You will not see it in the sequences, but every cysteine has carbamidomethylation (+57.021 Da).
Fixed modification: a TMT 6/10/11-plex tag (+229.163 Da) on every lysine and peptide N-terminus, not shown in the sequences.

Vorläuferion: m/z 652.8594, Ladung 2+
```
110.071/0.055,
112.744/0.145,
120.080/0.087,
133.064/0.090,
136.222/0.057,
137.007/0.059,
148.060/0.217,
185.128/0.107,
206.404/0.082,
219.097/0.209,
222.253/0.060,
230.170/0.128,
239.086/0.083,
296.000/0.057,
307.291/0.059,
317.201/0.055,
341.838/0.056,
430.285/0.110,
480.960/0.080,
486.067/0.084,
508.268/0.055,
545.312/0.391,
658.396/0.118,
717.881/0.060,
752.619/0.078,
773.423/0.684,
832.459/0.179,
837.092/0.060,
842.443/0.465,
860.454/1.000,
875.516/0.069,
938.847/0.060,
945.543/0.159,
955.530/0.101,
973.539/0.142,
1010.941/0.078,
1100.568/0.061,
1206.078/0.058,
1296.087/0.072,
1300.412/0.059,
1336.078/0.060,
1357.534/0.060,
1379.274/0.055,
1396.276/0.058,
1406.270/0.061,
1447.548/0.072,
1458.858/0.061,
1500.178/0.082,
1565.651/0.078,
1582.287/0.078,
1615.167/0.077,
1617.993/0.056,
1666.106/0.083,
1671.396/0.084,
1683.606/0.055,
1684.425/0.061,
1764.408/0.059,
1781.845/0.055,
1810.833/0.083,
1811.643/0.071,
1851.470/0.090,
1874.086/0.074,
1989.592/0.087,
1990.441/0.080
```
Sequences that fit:
1. SLDLDSIIAE (confidence 99%)
Mods: only the fixed ones
Formula: C54[13C]4H98N11[15N]O21
Calculated mass: 1303.7074 Da
Precursor error: -2.4 ppm
Explained intensity: 54%
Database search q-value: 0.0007
Measured neutral mass: 1303.704 Da
Specificity: one end was not made by the enzyme
Stretches of unproven order: none
Marked peaks: 148.06 -> y1, 185.13 -> int IA, 219.10 -> y2, 230.17 -> whole tag, 317.20 -> b1, 430.29 -> b2, 545.31 -> b3, 658.40 -> b4, 773.42 -> b5, 832.46 -> a6, 842.44 -> b6-H2O, 860.45 -> b6, 945.54 -> a7, 955.53 -> b7-H2O, 973.54 -> b7

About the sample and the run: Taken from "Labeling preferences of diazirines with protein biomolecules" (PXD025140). Organism of origin: Homo sapiens. Sample details: strain: SK-N-SH; material: cells; extract: streptavidin enrichment of probe-labelled proteins, tryptic peptides; fraction: fraction 3. Protease used: trypsin. Fragmentation by HCD; spectra measured on Orbitrap Fusion.